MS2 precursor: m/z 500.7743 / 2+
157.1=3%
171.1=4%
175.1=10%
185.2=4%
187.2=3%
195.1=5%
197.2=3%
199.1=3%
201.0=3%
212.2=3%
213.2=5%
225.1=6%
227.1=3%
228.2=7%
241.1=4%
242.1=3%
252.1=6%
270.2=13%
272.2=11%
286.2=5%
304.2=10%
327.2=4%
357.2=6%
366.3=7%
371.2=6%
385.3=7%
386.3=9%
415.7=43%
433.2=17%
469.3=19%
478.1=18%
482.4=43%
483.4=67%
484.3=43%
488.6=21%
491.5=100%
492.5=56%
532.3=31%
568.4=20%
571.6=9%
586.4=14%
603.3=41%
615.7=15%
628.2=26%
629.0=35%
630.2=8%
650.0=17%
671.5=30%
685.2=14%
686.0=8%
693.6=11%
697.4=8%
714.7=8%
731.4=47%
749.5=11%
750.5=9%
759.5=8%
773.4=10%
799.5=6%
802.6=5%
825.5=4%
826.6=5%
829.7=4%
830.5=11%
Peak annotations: 175.1 y_1 +R | 304.2 y_2 +E | 433.2 y_3 +E | 532.3 y_4 +V | 603.3 y_5 +A | 731.4 y_6 +Q | 366.3 y_6++ | 830.5 y_7 +V | 415.7 y_7++ | 171.1 b_2 +GL | 270.2 b_3 +V | 469.3 b_5 +QA | 568.4 b_6 +V | 697.4 b_7 +E | 826.6 b_8 +E | 157.1 y_1-H2O | 286.2 y_2-H2O | 491.5 prec-H2O++
Likeliest peptide: GLVQAVEER
Match confidence: confident
PTMs: none | Molecular formula: C42H73N13O15 | Calculated monoisotopic mass: 999.5349 Da | Matched intensity: 40% | Backbone bonds with an ion: 7 of 8 | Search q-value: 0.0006 | Source protein: Acetyltransferase, GNAT family protein (NWMN_0441, A0A0H3KEH8) | Taxon: Staphylococcus aureus | Precursor neutral mass: 999.534 Da | Order not shown by the fragments: G1-L2

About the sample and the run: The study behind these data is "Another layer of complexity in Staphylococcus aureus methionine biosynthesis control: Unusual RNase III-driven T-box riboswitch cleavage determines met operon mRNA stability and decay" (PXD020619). This sample is of Staphylococcus aureus subsp. aureus str. Newman origin. Sample details: strain: Newman; material: cells; medium: chemically defined medium without methionine; treatment: methionine addition after methionine deprivation; dose: 10 mM methionine. Proteins were proteolysed with trypsin. Fragment tolerance: 0.5 m/z.